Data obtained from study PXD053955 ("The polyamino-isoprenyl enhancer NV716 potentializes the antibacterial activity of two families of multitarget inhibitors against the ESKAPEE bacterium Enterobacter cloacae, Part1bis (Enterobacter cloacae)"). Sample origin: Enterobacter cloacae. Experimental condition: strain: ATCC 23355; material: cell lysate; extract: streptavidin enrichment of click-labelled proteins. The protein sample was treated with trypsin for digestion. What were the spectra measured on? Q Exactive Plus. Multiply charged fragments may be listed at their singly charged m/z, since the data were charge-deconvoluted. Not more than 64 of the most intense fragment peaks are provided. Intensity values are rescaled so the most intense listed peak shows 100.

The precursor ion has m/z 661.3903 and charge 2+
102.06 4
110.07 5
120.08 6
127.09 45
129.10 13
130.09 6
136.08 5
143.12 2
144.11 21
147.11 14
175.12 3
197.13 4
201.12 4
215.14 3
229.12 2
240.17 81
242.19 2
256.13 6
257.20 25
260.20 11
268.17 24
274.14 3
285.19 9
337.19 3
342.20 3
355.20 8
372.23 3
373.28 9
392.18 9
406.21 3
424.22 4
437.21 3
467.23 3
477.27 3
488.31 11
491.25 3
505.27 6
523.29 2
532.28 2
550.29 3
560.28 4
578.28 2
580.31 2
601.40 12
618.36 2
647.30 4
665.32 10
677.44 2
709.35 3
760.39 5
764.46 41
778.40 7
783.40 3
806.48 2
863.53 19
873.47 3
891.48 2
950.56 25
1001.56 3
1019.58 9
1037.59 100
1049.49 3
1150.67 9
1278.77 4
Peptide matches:
#1 K[Carbamyl]LSSVYLDILK (90%)
Mods: carbamylation on K1
Calculated monoisotopic mass: 1320.7653 Da
Backbone bonds with an ion: 10 of 10
Order not shown by the fragments: none
Matched peaks:
ion	m/z
y(9)	1037.59
y(6)	764.46
y(8)	950.56
a(2)	257.20
b(2)-NH3	268.17
a(1)	144.11
y(7)	863.53
y(1)	147.11
y(1)-H2O	129.10
y(5)	601.40
y(2)	260.20
y(4)	488.31
y(3)	373.28
y(10)	1150.67
b(2)	285.19
y(9)-H2O	1019.58
internal YLD	392.18
b(3)-NH3	355.20
internal YLDI	505.27
y(1)-NH3	130.09
internal SSV-H2O	256.13
imm(Y)	136.08
internal LS	201.12
b(3)	372.23
internal SSVY	437.21
internal LDI	342.20
internal SSV	274.14
internal VYLD	491.25
y(2)-H2O	242.19
b(9)-NH3++	523.29
internal LD	229.12